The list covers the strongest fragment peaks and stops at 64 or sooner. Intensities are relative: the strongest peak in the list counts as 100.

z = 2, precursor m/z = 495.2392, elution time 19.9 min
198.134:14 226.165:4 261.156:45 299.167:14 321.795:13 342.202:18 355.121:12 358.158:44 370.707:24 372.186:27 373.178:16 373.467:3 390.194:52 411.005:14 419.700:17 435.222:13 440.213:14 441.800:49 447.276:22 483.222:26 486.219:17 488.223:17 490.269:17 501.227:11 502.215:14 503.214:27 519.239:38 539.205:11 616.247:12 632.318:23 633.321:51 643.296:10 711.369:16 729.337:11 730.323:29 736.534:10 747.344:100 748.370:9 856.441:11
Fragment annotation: 747.344 y6; 390.194 y3; 261.156 y2; 358.158 b3; 519.239 y4; 730.323 y6-NH3; 372.186 y3-H2O; 632.318 y5; 342.202 int LDL; 486.219 int LEEN; 373.178 y3-NH3; 502.215 y4-NH3; 729.337 b6; 501.227 y4-H2O
Plausible peptides:
  ELDLEENK: 99%
Formula: C41H68N10O18; Theoretical neutral mass: 988.4713 Da; Precursor mass error: -7.5 ppm; Matched intensity: 51%; Precursor neutral mass: 988.464 Da; Residues the ladder does not order: E1-L2, N7-K8

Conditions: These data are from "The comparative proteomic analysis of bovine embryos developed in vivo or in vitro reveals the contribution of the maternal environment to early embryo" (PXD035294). Sample from Bos taurus. The digestion used trypsin. These spectra were measured on timsTOF.